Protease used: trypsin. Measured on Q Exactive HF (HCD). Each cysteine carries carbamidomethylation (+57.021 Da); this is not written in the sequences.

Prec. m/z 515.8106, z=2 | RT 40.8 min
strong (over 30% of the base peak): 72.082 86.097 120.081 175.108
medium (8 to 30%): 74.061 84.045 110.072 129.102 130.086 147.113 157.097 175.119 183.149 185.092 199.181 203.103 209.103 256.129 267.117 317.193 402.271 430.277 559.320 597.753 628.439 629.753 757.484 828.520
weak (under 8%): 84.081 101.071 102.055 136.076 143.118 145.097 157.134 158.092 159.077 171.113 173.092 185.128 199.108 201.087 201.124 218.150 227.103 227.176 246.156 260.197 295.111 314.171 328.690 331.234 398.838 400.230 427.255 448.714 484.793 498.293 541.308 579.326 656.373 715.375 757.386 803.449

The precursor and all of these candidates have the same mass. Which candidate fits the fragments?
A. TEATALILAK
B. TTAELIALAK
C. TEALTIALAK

(B)
Matches (b and y ions) = 4 for A, 8 for B and 4 for C.

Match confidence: 0.99
Ion assignments: 74.061 = a1, 84.045 = immonium E-H2O, 84.081 = immonium K-NH3, 86.097 = immonium L/I, 102.055 = immonium E, 129.102 = y1-H2O, 130.086 = y1-NH3, 145.097 = internal TA-CO, 147.113 = y1, 157.134 = internal IA-CO, 173.092 = internal TA, 175.108 = a2, 185.092 = b2-H2O, 185.128 = internal IA, 199.181 = internal LI-CO, 201.087 = internal AE, 201.124 = y2-NH3, 203.103 = b2, 218.150 = y2, 227.176 = internal LI, 256.129 = b3-H2O, 314.171 = internal AEL, 331.234 = y3, 402.271 = y4, 427.255 = internal AELI, 628.439 = y6, 757.484 = y7, 828.520 = y8